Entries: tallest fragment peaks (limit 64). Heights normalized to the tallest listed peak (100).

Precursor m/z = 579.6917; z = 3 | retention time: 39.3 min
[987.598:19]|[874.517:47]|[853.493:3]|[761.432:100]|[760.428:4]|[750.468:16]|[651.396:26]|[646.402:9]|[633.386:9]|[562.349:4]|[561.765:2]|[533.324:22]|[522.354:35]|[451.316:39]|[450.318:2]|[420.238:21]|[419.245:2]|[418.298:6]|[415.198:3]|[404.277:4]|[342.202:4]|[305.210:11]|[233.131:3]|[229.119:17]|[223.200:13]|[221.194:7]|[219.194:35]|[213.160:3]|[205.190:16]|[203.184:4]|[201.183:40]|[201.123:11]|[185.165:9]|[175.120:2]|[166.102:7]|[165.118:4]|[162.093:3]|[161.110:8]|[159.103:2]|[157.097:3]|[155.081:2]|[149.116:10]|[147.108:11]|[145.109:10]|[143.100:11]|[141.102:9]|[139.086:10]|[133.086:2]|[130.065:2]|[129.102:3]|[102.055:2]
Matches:
* [iTRAQ8plex]-DLLDILVEAK[iTRAQ8plex] - 99%
Mods: an iTRAQ 8-plex tag on the N-terminus and an iTRAQ 8-plex tag on K10
Bonds covered: 9 of 9
Stretches of unproven order: none
Fragment matches: {"761.43": "b4", "874.52": "b5", "451.32": "y1", "522.35": "y2", "651.40": "y3", "533.32": "b2", "420.24": "b1", "987.60": "b6", "229.12": "LD internal", "750.47": "y4", "201.12": "LD-CO internal", "305.21": "cleaved tag", "185.17": "LV-CO internal", "633.39": "y3-H2O", "646.40": "b3", "342.20": "LLD internal", "213.16": "LV internal", "102.06": "imm. E"}

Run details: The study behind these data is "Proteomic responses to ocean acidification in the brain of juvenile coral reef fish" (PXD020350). This one is from Acanthochromis polyacanthus. Conditions of this sample: material: whole brain; time: juvenile, 5 weeks old; extract: protein, tryptic peptides, SCX fractionated; mixed channels: control and elevated CO2 (short-term, long-term, inter-generational) for sensitive and tolerant parental phenotypes. Proteolysis: trypsin. The mass spectrometer was Q Exactive HF.